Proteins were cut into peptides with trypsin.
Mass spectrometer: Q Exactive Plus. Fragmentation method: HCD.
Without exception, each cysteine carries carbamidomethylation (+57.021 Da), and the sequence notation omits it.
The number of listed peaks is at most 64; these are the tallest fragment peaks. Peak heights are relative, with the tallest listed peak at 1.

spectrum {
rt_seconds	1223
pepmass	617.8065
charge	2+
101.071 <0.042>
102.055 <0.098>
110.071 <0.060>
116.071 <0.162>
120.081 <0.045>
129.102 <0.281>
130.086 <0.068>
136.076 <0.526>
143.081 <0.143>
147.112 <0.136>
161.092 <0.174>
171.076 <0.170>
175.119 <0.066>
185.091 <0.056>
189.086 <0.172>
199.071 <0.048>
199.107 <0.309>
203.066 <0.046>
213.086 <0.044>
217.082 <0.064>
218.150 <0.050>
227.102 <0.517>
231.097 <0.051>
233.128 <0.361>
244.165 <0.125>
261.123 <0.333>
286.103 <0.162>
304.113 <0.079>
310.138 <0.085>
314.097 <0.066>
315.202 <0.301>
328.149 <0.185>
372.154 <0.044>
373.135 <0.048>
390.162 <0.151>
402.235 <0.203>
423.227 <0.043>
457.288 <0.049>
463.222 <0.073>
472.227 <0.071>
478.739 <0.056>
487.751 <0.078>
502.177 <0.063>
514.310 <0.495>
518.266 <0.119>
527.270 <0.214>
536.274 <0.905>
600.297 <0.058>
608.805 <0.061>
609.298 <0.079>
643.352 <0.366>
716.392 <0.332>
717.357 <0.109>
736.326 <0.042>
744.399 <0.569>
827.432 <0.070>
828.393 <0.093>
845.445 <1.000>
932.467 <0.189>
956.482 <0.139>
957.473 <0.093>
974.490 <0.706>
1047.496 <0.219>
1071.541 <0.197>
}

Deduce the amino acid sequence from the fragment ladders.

Precursor record: m/z 617.8065 | charge 2+ | neutral mass 1233.598 Da.

y series (read from the C-terminus; start 19.018, water plus a proton):
y1 147.112: +128.094 = K
y2 244.165: +97.053 = P
y4 457.288: +213.123 = possibly G + R, or N + V (order not shown)
y5 514.310: +57.022 = G
y6 643.352: +129.042 = E
y7 744.399: +101.047 = T
y8 845.445: +101.046 = T
y9 974.490: +129.045 = E
y10 1071.541: +97.051 = P
Step from the final y ion to the whole peptide (MH+): 163.06 = Y

Starting from a proton (1.007), the b series reads from the N-terminus:
b2 261.123: +260.116 = possibly L/I + M(+15.99), or P + Y (order not shown)
b3 390.162: +129.039 = E

From these steps alone: YPETTEG(213.123 Da)PK.

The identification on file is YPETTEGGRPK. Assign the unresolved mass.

Gap 213.123 -> GR (213.123)
Whole peptide: calculated 1233.599 Da, measured 1233.598.

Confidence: confident, 99%
Interpreted peaks:
147.11 → y1
244.17 → y2
457.29 → y4
514.31 → y5
643.35 → y6
744.40 → y7
845.45 → y8
423.23 → y8^2
974.49 → y9
487.75 → y9^2
1071.54 → y10
536.27 → y10^2
261.12 → b2
390.16 → b3
129.10 → y1-H2O
130.09 → y1-NH3
827.43 → y8-H2O
956.48 → y9-H2O
478.74 → y9-H2O^2
527.27 → y10-H2O^2
372.15 → b3-H2O
233.13 → a2
608.81 → parent-H2O^2
609.30 → parent-NH3^2
199.11 → int. PE-CO
213.09 → int. ET-H2O
227.10 → int. PE
231.10 → int. ET
310.14 → int. PET-H2O
328.15 → int. PET
102.06 → imm. E
136.08 → imm. Y
Another precursor seems to contribute: STDSEVSQSPAK, charge 2, m/z 618.29; its peaks: b2 189.09, y2 218.15, b3 304.11, y3 315.20, y4 402.24, y7 716.39, y9 932.47, y10 1047.50